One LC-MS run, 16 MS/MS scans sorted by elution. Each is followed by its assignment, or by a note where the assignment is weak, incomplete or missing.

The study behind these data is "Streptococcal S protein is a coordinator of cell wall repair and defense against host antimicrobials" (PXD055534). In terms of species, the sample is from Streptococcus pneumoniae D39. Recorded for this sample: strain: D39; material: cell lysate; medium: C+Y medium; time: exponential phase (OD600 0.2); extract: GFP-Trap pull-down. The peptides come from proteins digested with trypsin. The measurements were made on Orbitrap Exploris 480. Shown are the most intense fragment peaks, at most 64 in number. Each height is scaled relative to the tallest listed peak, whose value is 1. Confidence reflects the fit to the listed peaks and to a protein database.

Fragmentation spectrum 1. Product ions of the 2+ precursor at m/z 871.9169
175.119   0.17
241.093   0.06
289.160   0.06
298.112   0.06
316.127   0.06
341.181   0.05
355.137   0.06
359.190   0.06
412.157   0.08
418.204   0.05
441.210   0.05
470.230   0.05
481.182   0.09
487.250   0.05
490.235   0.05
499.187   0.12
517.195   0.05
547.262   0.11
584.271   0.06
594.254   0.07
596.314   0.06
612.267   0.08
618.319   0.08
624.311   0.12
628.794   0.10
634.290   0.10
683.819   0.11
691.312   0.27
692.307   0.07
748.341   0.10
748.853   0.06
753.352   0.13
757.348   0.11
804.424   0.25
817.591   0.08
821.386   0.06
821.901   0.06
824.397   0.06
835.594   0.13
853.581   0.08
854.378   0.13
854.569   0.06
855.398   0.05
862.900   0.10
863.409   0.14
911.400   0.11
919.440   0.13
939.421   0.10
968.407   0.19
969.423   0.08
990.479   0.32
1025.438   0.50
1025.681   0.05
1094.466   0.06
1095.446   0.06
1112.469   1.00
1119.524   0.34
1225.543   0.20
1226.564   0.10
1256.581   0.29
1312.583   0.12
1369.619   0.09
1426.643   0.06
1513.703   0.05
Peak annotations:
* 1119.524 = y10
* 990.479 = y9
* 1256.581 = y11
* 804.424 = y7
* 175.119 = y1
* 863.409 = parent-NH3++
* 919.440 = y8
* 753.352 = b6
* 624.311 = b5
* 757.348 = y13++
* 683.819 = y12-H2O++
* 748.341 = y13-H2O++
* 862.900 = parent-H2O++
* 628.794 = y11++
* 939.421 = b8
* 618.319 = y5
* 596.314 = a5
* 824.397 = b7
* 359.190 = b3
* 821.386 = y14++
* 1513.703 = y13
* 418.204 = y3
* 470.230 = b4-NH3
* 341.181 = b3-H2O
* 487.250 = b4
Possible peptides:
  TKEQHEADSVSLQDR	99%
Modifications: none | Molecular formula: C70H115N23O29 | Precursor mass error: -2.2 ppm | Source protein: Stress response regulator gls24 homolog (SPD_1590, A0A0H2ZNN3) | Stretches of unproven order: S9-V10, S11-L12, Q13-D14
Looks chimeric with: GGSGGGGSISGGGYGSGGGSGGR [z=2] - y3 289.160, b5 316.127, y6 490.235, y8 634.290, y9 691.312, y10 854.378, y11 911.400, y13 1025.438, y14 1112.469, y16 1312.583

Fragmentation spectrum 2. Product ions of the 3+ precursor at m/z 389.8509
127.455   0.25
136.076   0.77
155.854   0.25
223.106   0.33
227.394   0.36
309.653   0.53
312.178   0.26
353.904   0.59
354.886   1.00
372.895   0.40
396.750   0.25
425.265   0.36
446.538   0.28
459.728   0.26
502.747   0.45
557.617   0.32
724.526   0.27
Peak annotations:
* 136.076 = Y immonium
* 309.653 = y5++
* 502.747 = y9++
* 223.106 = a2
Possible peptides:
  YSLADGDRDR	60%
  none of these	40%

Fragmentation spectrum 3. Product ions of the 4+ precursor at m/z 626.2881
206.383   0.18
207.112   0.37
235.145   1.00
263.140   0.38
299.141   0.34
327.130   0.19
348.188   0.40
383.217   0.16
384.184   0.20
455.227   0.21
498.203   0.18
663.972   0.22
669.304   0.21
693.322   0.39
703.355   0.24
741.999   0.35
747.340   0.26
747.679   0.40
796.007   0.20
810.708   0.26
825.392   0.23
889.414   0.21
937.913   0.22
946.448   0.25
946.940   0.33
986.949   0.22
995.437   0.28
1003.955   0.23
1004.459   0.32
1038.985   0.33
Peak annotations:
* 235.145 = a2
* 348.188 = y3
* 747.679 = y19+++ M+1
* 263.140 = b2
* 1038.985 = y18++
* 747.340 = y19+++
* 946.448 = y16++
* 703.355 = y12++
* 825.392 = y14++
* 937.913 = y16-NH3++
* 669.304 = y17+++
* 889.414 = y15++
* 384.184 = y7-NH3++
Possible peptides:
  VYYANNQEDHDRNVAEHVNSK	90%
Modifications: none | Molecular formula: C105H156N34O38 | Precursor mass error: -3.5 ppm | Source protein: Endolytic murein transglycosylase (mltG, A0A0H2ZLQ1) | Stretches of unproven order: V1-Y2, E8-D9, H10-V18, N19-K21

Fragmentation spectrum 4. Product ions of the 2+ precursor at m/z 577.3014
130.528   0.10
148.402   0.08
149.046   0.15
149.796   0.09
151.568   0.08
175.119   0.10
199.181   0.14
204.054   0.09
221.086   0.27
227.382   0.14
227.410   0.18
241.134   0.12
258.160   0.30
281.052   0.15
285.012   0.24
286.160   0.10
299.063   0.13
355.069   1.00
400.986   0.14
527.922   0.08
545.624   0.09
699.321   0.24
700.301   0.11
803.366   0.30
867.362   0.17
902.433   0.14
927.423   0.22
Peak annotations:
* 699.321 = y6
* 927.423 = y8
* 199.181 = a2
* 175.119 = y1
Possible peptides:
  IIDISEHNGR	90%
Modifications: none | Molecular formula: C48H80N16O17 | Precursor mass error: -0.4 ppm | Source protein: 1,4-beta-N-acetylmuramidase, putative (lytC, A0A0H2ZNC0) | Stretches of unproven order: D3-I4, S5-G9

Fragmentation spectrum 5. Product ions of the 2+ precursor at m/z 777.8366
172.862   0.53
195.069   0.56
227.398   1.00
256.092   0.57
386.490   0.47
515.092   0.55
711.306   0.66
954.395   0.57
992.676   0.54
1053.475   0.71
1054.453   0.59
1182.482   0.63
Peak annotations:
* 1053.475 = y9
* 711.306 = y6
* 1182.482 = y10
* 256.092 = b3-H2O
* 954.395 = y8
Possible peptides:
  ADSVEVQDYDGNSR	90%
Modifications: none | Molecular formula: C62H95N19O28 | Precursor mass error: -0.5 ppm | Source protein: Glutamine--fructose-6-phosphate aminotransferase [isomerizing] (glmS, Q8DRA8) | Stretches of unproven order: A1-V4, Q7-D8, Y9-R14

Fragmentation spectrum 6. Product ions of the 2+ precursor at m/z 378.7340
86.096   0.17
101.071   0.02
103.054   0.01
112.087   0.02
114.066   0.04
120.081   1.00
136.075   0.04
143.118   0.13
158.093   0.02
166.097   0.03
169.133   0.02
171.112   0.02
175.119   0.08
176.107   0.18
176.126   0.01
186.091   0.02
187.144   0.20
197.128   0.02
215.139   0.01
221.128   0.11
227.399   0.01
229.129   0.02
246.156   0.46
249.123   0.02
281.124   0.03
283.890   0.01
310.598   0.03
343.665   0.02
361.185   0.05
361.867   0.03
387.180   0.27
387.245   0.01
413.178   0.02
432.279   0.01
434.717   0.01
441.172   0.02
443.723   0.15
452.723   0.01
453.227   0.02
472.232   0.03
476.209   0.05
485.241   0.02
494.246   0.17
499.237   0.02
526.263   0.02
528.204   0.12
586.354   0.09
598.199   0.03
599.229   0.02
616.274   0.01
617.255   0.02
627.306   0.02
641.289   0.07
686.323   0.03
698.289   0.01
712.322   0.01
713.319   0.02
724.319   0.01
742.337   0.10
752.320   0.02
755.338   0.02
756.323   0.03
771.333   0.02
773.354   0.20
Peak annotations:
* 86.096 = L/I immonium
* 143.118 = a2
* 586.354 = y6
* 171.112 = b2
* 432.279 = y4
Possible peptides:
  GIGPATIK	80%
  none of these	20%

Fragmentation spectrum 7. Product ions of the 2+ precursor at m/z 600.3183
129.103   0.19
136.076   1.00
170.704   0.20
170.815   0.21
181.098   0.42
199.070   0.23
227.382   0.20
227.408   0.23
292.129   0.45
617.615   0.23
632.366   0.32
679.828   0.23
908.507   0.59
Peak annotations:
* 136.076 = Y immonium
* 908.507 = y7
* 292.129 = b2
* 632.366 = y5
* 129.103 = y1-H2O
Possible peptides:
  YQYIKDELK	90%
Modifications: none | Molecular formula: C56H86N12O17 | Precursor mass error: -1.1 ppm | Source protein: Transcriptional regulator, GntR family protein (SPD_0064, A0A0H2ZMA3) | Stretches of unproven order: Y1-Q2, Y3-I4, K5-K9

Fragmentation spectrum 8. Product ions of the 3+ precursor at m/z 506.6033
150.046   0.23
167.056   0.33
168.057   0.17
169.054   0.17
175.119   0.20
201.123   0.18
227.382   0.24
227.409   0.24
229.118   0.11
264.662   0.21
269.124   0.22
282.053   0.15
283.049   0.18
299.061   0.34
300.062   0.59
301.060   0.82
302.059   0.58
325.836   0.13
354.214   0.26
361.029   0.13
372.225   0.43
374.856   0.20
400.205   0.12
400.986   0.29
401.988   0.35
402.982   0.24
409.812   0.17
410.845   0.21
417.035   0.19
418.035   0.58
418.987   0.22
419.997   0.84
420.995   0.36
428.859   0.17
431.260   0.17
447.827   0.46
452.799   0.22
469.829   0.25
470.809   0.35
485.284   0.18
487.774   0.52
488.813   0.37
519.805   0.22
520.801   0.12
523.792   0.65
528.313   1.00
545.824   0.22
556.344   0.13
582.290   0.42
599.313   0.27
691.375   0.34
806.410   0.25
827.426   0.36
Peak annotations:
* 528.313 = y5
* 582.290 = b5-NH3
* 827.426 = b7
* 691.375 = y6
* 599.313 = b5
* 806.410 = y7
* 264.662 = y5++
* 431.260 = y4
Possible peptides:
  KIENNLDYPGNIK	90%
Modifications: none | Molecular formula: C67H108N18O22 | Precursor mass error: -0.3 ppm | Source protein: Ribonuclease Y (rny, Q04J36) | Stretches of unproven order: K1-N5, G10-K13

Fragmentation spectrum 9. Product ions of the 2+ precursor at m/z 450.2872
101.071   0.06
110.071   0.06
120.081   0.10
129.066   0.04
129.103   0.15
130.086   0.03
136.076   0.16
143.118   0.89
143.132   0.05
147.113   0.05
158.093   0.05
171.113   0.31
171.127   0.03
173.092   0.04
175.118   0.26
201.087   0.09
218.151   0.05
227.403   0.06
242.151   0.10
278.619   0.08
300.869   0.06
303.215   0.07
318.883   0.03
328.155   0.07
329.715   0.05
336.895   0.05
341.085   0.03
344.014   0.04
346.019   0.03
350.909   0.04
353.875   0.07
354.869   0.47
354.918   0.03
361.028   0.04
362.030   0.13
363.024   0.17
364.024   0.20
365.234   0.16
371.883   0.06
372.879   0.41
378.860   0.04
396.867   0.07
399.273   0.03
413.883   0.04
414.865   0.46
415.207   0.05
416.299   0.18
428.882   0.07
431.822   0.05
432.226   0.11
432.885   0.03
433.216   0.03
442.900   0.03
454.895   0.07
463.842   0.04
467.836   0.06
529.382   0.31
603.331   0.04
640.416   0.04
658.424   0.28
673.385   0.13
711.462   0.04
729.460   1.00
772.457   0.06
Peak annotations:
* 729.460 = y6
* 143.118 = a2
* 171.113 = b2
* 529.382 = y4
* 658.424 = y5
* 175.118 = y1
* 416.299 = y3
* 365.234 = y6++
* 242.151 = b3
* 201.087 = internal AE
* 303.215 = y2
* 329.715 = y5++
* 158.093 = y1-NH3
* 173.092 = internal AE-CO
* 640.416 = y5-H2O
* 399.273 = y3-NH3
Possible peptides:
  GIAEILKR	99%
Modifications: none | Molecular formula: C40H74N12O11 | Precursor mass error: -0.2 ppm | Source protein: Small ribosomal subunit protein uS8 (rpsH, Q04MM2) | Stretches of unproven order: G1-I2

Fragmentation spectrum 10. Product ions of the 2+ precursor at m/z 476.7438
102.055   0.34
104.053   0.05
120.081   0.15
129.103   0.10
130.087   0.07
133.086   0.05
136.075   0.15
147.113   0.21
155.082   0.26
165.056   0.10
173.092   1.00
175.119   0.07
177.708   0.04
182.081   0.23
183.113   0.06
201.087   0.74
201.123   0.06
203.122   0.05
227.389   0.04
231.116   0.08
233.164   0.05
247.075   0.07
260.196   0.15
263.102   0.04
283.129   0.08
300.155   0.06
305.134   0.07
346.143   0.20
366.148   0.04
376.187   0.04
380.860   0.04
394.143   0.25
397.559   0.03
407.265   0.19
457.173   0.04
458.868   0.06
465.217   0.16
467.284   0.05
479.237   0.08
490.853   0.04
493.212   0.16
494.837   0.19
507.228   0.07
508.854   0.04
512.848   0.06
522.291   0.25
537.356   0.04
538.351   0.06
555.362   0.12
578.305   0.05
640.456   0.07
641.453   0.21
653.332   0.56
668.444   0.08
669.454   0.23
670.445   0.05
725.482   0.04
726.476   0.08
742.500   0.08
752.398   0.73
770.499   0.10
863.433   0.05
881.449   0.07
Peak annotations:
* 173.092 = a2
* 201.087 = b2
* 752.398 = y6
* 653.332 = y5
* 102.055 = E immonium
* 522.291 = y4
* 394.143 = internal MDF
* 147.113 = y1
* 346.143 = internal VMD
* 407.265 = y3
* 493.212 = internal VMDF
* 260.196 = y2
* 120.081 = F immonium
* 129.103 = y1-H2O
* 231.116 = internal VM
* 247.075 = internal MD
* 881.449 = y7
* 130.087 = y1-NH3
* 507.228 = internal MDFI
* 300.155 = b3
* 203.122 = internal VM-CO
* 104.053 = M immonium
* 863.433 = y7-H2O
* 263.102 = internal DF
* 376.187 = internal DFI
Possible peptides:
  AEVMDFIK	99%
Modifications: none | Molecular formula: C43H69N9O13S | Precursor mass error: -0.5 ppm | Source protein: Glycine--tRNA ligase beta subunit (glyS, Q04JM8) | Stretches of unproven order: none

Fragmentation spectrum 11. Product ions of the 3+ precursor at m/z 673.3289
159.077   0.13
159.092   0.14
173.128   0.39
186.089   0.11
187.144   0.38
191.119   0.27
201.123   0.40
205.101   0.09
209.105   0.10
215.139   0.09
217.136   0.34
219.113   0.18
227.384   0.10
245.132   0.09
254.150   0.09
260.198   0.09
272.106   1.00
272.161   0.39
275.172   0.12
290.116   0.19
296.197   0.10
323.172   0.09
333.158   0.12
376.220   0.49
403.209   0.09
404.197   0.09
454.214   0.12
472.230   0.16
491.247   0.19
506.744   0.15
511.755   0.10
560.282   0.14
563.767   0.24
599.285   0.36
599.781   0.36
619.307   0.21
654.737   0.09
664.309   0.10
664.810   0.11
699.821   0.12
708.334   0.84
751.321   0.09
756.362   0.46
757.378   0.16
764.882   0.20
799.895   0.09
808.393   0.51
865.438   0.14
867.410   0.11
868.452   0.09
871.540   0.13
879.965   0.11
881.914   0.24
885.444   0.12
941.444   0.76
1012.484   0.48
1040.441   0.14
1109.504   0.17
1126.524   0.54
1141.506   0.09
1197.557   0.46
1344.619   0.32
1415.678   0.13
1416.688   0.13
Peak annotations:
* 272.106 = b3-H2O
* 708.334 = y14++
* 941.444 = y9
* 1126.524 = y11
* 808.393 = y16++
* 376.220 = y4
* 1012.484 = y10
* 756.362 = y7
* 1197.557 = y12
* 201.123 = y2-NH3
* 272.161 = internal SIA
* 599.781 = y12++ M+1
* 599.285 = y12++
* 217.136 = internal ML-CO
* 1344.619 = y13
* 191.119 = internal AF-CO
* 563.767 = y11++
* 619.307 = y6
* 764.882 = y15++
* 491.247 = y5
* 290.116 = b3
* 219.113 = internal AF
* 1109.504 = y11-NH3
* 472.230 = b5-H2O
* 506.744 = y10++
* 1416.688 = y14 M+1
* 159.077 = b2
* 1415.678 = y14
* 699.821 = y14-NH3++
* 333.158 = internal FAN
* 275.172 = y3
* 664.810 = y13-NH3++ M+1
* 186.089 = internal AN
* 664.309 = y13-NH3++
* 254.150 = internal SIA-H2O
* 404.197 = internal AFAN
* 245.132 = internal ML
Possible peptides:
  GTMLSIAFANAGQHQDTGAK	99%
Modifications: none | Molecular formula: C85H136N26O29S | Precursor mass error: -1.9 ppm | Source protein: FeS assembly protein SufB (sufB, A0A0H2ZM29) | Stretches of unproven order: G1-T2, G12-Q13, G18-K20

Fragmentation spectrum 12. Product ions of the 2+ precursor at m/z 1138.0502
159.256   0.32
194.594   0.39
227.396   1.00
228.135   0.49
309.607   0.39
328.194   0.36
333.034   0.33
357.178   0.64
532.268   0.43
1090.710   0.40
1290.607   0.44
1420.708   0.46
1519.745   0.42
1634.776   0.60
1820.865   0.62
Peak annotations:
* 357.178 = b3
* 228.135 = b2
* 1290.607 = y11
* 532.268 = y4
Possible peptides:
  NLEVSVDVEKEVTDADVEER	60%
  none of these	40%

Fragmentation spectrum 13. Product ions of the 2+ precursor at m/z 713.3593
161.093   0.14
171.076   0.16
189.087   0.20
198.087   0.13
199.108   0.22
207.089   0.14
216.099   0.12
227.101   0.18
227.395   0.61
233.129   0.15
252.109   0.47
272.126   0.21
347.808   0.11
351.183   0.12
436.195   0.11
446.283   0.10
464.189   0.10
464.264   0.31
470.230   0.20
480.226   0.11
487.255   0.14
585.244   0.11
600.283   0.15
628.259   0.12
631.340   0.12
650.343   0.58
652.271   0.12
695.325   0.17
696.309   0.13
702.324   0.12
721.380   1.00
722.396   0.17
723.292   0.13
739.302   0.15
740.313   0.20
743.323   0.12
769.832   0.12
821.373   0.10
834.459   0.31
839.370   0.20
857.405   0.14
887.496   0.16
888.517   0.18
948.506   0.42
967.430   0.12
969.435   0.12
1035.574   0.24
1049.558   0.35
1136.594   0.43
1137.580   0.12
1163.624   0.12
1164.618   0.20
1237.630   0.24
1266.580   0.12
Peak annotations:
* 721.380 = y6
* 650.343 = y5
* 1136.594 = y10
* 948.506 = y8
* 1049.558 = y9
* 834.459 = y7
* 464.264 = y4
* 1237.630 = y11
* 272.126 = b3-H2O
* 189.087 = b2
* 171.076 = b2-H2O
* 161.093 = a2
Possible peptides:
  STTSTNIAWAFAR	99%
Modifications: none | Molecular formula: C63H96N18O20 | Precursor mass error: -0.5 ppm | Source protein: Tyrosine-protein kinase CpsD (cps2D, Q9ZII6) | Stretches of unproven order: S1-T2, A10-R13

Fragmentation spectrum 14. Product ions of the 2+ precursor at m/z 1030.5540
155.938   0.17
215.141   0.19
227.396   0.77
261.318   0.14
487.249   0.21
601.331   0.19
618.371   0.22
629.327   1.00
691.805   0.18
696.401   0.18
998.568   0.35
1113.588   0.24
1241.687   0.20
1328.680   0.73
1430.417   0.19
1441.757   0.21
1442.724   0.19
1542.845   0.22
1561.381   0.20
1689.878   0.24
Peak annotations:
* 629.327 = y5
* 1328.680 = y11
* 998.568 = y8
* 1113.588 = y9
* 1689.878 = y14
* 1441.757 = y12
* 601.331 = b6-H2O
* 215.141 = internal LT
Possible peptides:
  GVLTFTISQDQIKPELDR	90%
Modifications: none | Molecular formula: C91H150N24O30 | Precursor mass error: -0.7 ppm | Source protein: Trigger factor (tig, Q04M73) | Stretches of unproven order: G1-T4, F5-T6, S8-Q9, Q11-K13, P14-R18

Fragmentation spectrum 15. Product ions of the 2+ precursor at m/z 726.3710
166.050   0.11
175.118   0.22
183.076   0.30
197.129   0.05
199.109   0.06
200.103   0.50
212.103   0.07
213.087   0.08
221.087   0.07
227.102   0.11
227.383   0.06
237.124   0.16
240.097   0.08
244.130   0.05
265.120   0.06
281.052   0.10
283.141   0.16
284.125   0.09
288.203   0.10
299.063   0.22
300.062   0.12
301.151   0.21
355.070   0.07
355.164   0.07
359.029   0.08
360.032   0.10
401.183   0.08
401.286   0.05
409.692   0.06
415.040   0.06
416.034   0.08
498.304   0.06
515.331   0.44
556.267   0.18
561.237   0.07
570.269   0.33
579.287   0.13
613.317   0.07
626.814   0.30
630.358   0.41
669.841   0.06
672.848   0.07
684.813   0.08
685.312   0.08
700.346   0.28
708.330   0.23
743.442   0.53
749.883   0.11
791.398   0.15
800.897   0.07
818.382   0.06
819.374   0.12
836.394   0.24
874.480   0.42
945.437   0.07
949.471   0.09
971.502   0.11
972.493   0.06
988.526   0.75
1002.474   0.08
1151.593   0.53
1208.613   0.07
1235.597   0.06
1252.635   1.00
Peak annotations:
* 1252.635 = y10
* 988.526 = y8
* 743.442 = y6
* 1151.593 = y9
* 200.103 = b2
* 515.331 = y4
* 874.480 = y7
* 630.358 = y5
* 183.076 = b2-NH3
* 626.814 = y10++
* 175.118 = y1
* 301.151 = b3
* 237.124 = internal TY-CO
* 283.141 = b3-H2O
* 971.502 = y8-NH3
* 288.203 = y2
* 284.125 = b3-NH3
* 561.237 = b5-NH3
* 265.120 = internal TY
* 1235.597 = y10-NH3
* 498.304 = y4-NH3
* 401.286 = y3
Possible peptides:
  AQTYNMLDNILR	99%
Modifications: none | Molecular formula: C62H102N18O20S | Precursor mass error: +2.5 ppm | Source protein: Transcription termination/antitermination protein NusG (nusG, A0A0H2ZN77) | Stretches of unproven order: A1-Q2

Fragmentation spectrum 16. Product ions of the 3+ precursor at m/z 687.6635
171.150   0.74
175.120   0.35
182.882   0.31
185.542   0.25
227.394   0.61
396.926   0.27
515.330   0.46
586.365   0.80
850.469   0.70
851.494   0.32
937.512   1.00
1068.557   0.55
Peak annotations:
* 937.512 = y8
* 586.365 = y5
* 171.150 = a2
* 850.469 = y7
* 1068.557 = y9
* 515.330 = y4
* 175.120 = y1
Possible peptides:
  VVSWYDNEMSYTAQLVR	90%
Modifications: none | Molecular formula: C92H137N23O29S | Precursor mass error: +0.7 ppm | Source protein: Glyceraldehyde-3-phosphate dehydrogenase (gap, A0A0H2ZNS0) | Stretches of unproven order: V1-E8, Y11-T12, Q14-V16